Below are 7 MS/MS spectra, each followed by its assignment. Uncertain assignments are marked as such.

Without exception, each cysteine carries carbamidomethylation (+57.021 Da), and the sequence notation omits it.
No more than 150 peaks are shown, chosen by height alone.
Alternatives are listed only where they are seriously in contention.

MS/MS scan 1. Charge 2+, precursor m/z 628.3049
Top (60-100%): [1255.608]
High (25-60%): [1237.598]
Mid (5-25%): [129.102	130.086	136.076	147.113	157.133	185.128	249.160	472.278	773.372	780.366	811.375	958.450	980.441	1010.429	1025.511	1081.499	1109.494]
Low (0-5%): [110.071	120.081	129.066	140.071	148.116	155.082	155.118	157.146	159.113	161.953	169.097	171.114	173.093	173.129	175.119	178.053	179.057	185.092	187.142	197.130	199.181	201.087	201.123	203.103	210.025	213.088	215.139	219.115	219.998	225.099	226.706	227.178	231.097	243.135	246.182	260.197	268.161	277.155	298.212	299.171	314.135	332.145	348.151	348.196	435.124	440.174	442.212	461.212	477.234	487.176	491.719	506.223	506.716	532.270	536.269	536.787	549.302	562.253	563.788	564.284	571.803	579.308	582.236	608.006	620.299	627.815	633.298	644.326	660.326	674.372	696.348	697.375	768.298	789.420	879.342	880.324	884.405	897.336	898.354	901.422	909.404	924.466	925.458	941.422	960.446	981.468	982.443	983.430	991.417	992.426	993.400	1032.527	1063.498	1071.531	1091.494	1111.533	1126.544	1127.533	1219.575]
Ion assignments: y1 +K at 147.113, y2 +V at 246.182, y6 at 674.372, y7 +D[Cation:Na] at 811.375, y8 +I at 924.466, y9 +T at 1025.511, y10 +T at 1126.544, y10++ at 563.788, b2 +ET at 231.097, b3 +T at 332.145, b5 +ID[Cation:Na] at 582.236, b7 +GE at 768.298, b8 +E at 897.336, b9 +L at 1010.429, b10 +V at 1109.494, y1-H2O at 129.102, y1-NH3 at 130.086, b2-H2O at 213.088, b3-H2O at 314.135, b8-H2O at 879.342, b9-H2O at 992.426, b10-H2O at 1091.494, a2 at 203.103, a10 at 1081.499, p at 1255.608, y1 isotope at 148.116
Peptide matches:
1) ETTIDGEELVK and a sodium ion in place of a proton (+21.982 Da), position not fixed by the fragments (0.90)
Protein: Kinesin-like protein KIF11 (KIF11, P52732); Position in protein: 247-257

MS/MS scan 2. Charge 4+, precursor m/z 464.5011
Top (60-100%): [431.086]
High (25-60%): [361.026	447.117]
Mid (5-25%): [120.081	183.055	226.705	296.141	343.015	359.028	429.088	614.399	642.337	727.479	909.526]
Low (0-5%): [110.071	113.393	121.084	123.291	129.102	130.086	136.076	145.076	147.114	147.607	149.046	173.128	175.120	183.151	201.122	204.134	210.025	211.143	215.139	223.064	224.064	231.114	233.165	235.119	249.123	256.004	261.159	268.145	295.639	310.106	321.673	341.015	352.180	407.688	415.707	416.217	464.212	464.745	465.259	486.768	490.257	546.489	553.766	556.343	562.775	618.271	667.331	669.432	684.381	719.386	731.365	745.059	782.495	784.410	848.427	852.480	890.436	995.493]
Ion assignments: y1 +K at 147.114, y2 +N at 261.159, y5 +PHF at 642.337, y5++ at 321.673, y7 +PL at 852.480, y13++ at 784.410, b2 +LS at 201.122, b8 at 890.436, y1-H2O at 129.102, y1-NH3 at 130.086, a2 at 173.128, imm(H) at 110.071, imm(F) at 120.081, imm(F) isotope at 121.084
Peptide matches:
1) LSSDFRPSLPLPHFNK (0.80)

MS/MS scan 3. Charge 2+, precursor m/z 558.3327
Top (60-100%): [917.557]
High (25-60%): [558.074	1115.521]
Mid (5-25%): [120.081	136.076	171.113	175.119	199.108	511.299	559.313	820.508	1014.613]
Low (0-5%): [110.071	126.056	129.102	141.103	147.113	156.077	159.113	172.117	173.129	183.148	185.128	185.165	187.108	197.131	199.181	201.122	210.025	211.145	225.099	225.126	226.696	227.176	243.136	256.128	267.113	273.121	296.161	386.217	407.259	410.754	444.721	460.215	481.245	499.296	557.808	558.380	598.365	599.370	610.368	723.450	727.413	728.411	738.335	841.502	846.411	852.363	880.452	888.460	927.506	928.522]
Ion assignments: y1 +R at 175.119, y5 at 511.299, y6 +V at 610.368, y7 +L at 723.450, y8 +P at 820.508, y8++ at 410.754, y9 +P at 917.557, y10 +P at 1014.613, b2 +TP at 199.108, b3 +P at 296.161, y10-NH3++ at 499.296, a2 at 171.113, internal PL-CO at 183.148, internal PL at 211.145, a2 isotope at 172.117
Peptide matches:
1) TPPPLVPPAAR (0.99)
Protein: Methylosome protein WDR77 (WDR77, Q9BQA1); Position in protein: 5-15

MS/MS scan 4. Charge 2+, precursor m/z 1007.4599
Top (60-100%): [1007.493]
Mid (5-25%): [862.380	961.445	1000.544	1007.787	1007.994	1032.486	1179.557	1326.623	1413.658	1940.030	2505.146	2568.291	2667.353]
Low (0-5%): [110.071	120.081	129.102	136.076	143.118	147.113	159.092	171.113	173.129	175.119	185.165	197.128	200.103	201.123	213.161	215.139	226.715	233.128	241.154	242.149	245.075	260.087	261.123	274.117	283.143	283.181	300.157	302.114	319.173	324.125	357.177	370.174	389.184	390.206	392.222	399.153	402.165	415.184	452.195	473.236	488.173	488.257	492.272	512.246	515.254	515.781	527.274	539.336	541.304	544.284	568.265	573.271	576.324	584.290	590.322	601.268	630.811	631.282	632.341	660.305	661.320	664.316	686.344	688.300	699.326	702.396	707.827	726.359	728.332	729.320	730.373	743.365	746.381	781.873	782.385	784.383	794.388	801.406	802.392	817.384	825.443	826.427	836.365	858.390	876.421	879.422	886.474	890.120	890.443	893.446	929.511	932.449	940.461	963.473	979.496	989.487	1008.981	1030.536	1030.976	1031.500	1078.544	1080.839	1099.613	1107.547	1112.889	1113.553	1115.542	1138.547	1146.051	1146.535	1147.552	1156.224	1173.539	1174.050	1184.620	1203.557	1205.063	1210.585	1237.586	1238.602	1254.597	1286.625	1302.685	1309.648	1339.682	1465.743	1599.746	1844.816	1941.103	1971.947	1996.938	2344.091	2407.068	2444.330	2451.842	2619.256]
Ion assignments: y1 +R at 175.119, y3 +GS at 319.173, y4 +A at 390.206, y5 +H at 527.274, y6 +G at 584.290, y7 +D at 699.326, y8 +Y at 862.380, y9 +V at 961.445, y10 +A at 1032.486, y11 +F at 1179.557, y12 +F at 1326.623, y13 +S at 1413.658, y14 +W at 1599.746, b2 +GL at 171.113, b3 +E at 300.157, b4 +D at 415.184, b5 +W at 601.268, b6 +S at 688.300, a2 at 143.118, a5 at 573.271, imm(H) at 110.071, imm(F) at 120.081, imm(Y) at 136.076, imm(W) at 159.092
Peptide matches:
1) GLEDWSFFAVYDGHAGSR (0.99)
Protein: Protein phosphatase 1B (PPM1B, O75688); Position in protein: 49-66

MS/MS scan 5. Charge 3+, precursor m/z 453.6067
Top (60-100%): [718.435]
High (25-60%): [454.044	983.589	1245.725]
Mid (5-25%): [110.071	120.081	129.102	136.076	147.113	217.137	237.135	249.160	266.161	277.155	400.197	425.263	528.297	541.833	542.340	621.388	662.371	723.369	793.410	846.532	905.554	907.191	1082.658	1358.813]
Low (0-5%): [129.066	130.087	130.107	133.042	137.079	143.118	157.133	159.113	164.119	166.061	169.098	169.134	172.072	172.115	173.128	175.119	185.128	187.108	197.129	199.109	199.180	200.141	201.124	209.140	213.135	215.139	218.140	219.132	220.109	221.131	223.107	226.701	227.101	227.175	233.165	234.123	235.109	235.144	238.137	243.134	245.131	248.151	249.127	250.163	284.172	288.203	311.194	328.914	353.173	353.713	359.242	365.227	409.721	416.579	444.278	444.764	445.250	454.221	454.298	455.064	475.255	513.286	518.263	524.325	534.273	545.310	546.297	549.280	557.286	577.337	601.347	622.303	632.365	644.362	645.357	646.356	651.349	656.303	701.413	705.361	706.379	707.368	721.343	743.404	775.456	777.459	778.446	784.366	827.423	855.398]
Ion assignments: y1 +R at 175.119, y2 +I at 288.203, y3 +H at 425.263, y3++ at 213.135, y4 +V at 524.325, y5 +P at 621.388, y5++ at 311.194, y6 +P at 718.435, y7 +K at 846.532, y8 +H at 983.589, y9 +V at 1082.658, y9++ at 541.833, y10 +Y at 1245.725, b2 +IY at 277.155, b4 +VH at 513.286, y6-NH3 at 701.413, a2 at 249.160, p at 1358.813, internal PV-CO at 169.134, internal PV at 197.129, internal VH-CO at 209.140, internal VH at 237.135, internal HK at 266.161, internal VHK at 365.227, internal YVH at 400.197, imm(H) at 110.071, imm(Y) at 136.076, imm(Y) isotope at 137.079, internal VH isotope at 238.137, a2 isotope at 250.163
Peptide matches:
1) IYVHKPPVHIR (0.99)
Protein: FACT complex subunit SSRP1 (SSRP1, Q08945); Position in protein: 360-370

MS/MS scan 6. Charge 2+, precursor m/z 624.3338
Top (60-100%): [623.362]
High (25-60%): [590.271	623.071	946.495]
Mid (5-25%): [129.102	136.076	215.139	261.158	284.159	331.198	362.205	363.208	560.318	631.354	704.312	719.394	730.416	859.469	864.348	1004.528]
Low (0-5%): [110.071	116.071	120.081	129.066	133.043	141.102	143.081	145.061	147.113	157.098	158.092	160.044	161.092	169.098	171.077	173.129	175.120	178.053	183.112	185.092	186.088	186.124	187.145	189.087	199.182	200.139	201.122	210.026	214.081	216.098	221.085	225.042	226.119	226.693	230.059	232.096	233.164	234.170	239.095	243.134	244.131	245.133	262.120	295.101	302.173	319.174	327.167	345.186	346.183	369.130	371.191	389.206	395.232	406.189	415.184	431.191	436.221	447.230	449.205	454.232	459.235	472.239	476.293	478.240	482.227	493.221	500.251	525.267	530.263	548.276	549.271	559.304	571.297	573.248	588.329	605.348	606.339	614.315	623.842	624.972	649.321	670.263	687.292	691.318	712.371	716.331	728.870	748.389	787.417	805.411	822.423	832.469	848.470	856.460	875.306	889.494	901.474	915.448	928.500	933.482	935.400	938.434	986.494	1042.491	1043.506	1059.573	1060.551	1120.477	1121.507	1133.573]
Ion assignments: y1 +R at 175.120, y3 +SG at 319.174, y4 +Q at 447.230, y5 +L at 560.318, y6 +A at 631.354, y7 +V at 730.416, y8 +E at 859.469, y9 +S at 946.495, y10 +I at 1059.573, b2 +ST at 189.087, b3 +I at 302.173, b4 +S at 389.206, y1-NH3 at 158.092, y6-NH3 at 614.315, y9-H2O at 928.500, b2-H2O at 171.077, b3-H2O at 284.159, b4-H2O at 371.191, a2 at 161.092
Peptide matches:
1) STISEVALQSGR (0.99)
Protein: Heme A synthase COX15 (COX15, Q7KZN9); Position in protein: 44-55

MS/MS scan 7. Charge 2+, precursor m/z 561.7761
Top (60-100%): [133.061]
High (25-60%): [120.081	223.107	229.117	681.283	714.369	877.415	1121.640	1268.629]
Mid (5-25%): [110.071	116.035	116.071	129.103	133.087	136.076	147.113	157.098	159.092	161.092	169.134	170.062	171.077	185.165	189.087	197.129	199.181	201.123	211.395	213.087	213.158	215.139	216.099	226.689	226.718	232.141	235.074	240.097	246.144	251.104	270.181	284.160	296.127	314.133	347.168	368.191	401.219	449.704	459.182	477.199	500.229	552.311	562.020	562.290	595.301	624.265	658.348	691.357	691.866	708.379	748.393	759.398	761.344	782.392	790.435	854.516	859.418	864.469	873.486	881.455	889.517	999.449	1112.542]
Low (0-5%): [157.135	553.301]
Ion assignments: y1 +N at 133.061, y2 +L at 246.144, b2 +DP at 213.087, b3 +T at 314.133, b4 +Y at 477.199, b5 +F at 624.265, b6 +G at 681.283, b8 +PV at 877.415, y1-NH3 at 116.035, y2-NH3 at 229.117, b3-H2O at 296.127, b4-H2O at 459.182, internal FGPV at 401.219, imm(F) at 120.081, imm(Y) at 136.076
Peptide matches:
1) DPTYFGPVLN (0.99)
Protein: BTB/POZ domain-containing protein KCTD5 (KCTD5, Q9NXV2); Position in protein: 95-104

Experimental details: Sample: Homo sapiens. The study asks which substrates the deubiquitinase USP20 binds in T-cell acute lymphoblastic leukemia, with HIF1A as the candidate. Proteolytic enzyme: trypsin. Recorded on Orbitrap Exploris 480. Multiply charged fragments may be listed at their singly charged m/z, since the data were charge-deconvoluted.